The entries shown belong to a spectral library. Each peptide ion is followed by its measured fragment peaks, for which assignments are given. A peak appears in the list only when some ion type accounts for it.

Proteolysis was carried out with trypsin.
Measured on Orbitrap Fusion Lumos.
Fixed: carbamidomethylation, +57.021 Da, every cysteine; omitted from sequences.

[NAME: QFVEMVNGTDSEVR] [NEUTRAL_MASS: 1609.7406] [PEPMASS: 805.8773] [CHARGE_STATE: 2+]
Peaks
m/z 120.081 intensiteit 7 immonium F
m/z 175.119 intensiteit 17 y1
m/z 229.118 intensiteit 22 int VE
m/z 248.139 intensiteit 43 a2
m/z 258.123 intensiteit 27 b2-18
m/z 259.104 intensiteit 6 b2-17
m/z 274.187 intensiteit 26 y2
m/z 276.134 intensiteit 33 b2
m/z 357.192 intensiteit 12 b3-18
m/z 358.175 intensiteit 37 b3-17
m/z 360.157 intensiteit 6 int VEM
m/z 375.202 intensiteit 18 b3
m/z 376.186 intensiteit 6 int FVE
m/z 486.234 intensiteit 16 b4-18
m/z 487.218 intensiteit 34 b4-17
m/z 490.261 intensiteit 43 y4
m/z 504.244 intensiteit 7 b4
m/z 605.289 intensiteit 11 y5
m/z 617.274 intensiteit 8 b5-18
m/z 618.263 intensiteit 5 b5-17
m/z 706.335 intensiteit 8 y6
m/z 763.357 intensiteit 38 y7
m/z 860.373 intensiteit 20 y8-17
m/z 877.399 intensiteit 100 y8
m/z 959.444 intensiteit 8 y9-17
m/z 976.467 intensiteit 72 y9
m/z 1090.482 intensiteit 8 y10-17
m/z 1107.507 intensiteit 58 y10
m/z 1218.543 intensiteit 8 y11-18
m/z 1236.549 intensiteit 72 y11
m/z 1335.617 intensiteit 53 y12
Estimated confidence: confident